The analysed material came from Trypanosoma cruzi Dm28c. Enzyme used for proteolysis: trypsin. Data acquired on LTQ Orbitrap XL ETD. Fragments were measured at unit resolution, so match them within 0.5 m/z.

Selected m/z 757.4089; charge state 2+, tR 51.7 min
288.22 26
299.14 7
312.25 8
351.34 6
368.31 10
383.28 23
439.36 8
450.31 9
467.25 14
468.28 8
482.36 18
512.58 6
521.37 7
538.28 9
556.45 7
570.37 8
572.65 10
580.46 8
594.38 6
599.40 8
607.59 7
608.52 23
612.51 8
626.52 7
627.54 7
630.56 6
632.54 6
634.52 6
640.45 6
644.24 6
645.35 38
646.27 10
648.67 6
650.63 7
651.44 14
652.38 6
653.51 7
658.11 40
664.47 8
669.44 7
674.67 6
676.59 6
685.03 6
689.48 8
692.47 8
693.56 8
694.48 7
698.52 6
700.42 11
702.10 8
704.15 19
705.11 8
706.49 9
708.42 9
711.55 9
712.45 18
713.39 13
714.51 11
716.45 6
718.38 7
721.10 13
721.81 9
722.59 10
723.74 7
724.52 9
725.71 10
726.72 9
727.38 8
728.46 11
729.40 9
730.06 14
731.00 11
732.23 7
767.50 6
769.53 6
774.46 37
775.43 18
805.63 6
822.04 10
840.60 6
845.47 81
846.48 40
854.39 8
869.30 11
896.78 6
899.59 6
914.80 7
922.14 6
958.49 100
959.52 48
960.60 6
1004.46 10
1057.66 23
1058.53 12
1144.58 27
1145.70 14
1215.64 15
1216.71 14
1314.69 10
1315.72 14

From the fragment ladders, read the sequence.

Precursor m/z = 757.4089, charge = 2+, neutral mass = 1512.803 Da.

y ions: C-terminus first, starting mass water plus a proton (19.018):
y2 312.25: +293.23 = possibly H + R
y3 383.28: +71.03 = A
y4 482.36: +99.08 = V
y5 645.35: +162.99 = Y
y6 774.46: +129.11 = E
y7 845.47: +71.01 = A
y8 958.49: +113.02 = L/I
y9 1057.66: +99.17 = V
y10 1144.58: +86.92 = S
y11 1215.64: +71.06 = A
y12 1314.69: +99.05 = V
Intact peptide (MH+) less the final y ion: 199.12 = possibly A + K/Q

Take a proton (1.007) as the start and read the b series from the N-terminus:
b? 299.14: +298.13 = a gap of unknown composition
b? 556.45: +257.31 = possibly A + W, or C(+57.02) + P, or E + K/Q, or R + T
b? 669.44: +112.99 = L/I

These steps get as far as <gap 199.12>VASVLAEYVA<gap 293.23>, leaving the gaps open. Any L could be I.

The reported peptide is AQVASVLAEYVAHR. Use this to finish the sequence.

AQ accounts for the 199.12 gap (calc. 199.096).
HR accounts for the 293.23 gap (calc. 293.160).
The whole peptide comes to 1512.805 Da, against 1512.803 measured.

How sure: very strong, 99%
Ion assignments: 299.14 is b_3, 312.25 is y_2, 383.28 is y_3, 439.36 is b_5-18, 482.36 is y_4, 538.28 is b_6-18, 556.45 is b_6, 608.52 is y_11(2+), 645.35 is y_5, 646.27 is y_5 iso1, 651.44 is b_7-18, 658.11 is y_12(2+), 669.44 is b_7, 712.45 is a_8, 774.46 is y_6, 775.43 is y_6 iso1, 845.47 is y_7, 846.48 is y_7 iso1, 958.49 is y_8, 959.52 is y_8 iso1, 1057.66 is y_9, 1058.53 is y_9 iso1, 1144.58 is y_10, 1145.70 is y_10 iso1, 1215.64 is y_11, 1216.71 is y_11 iso1, 1314.69 is y_12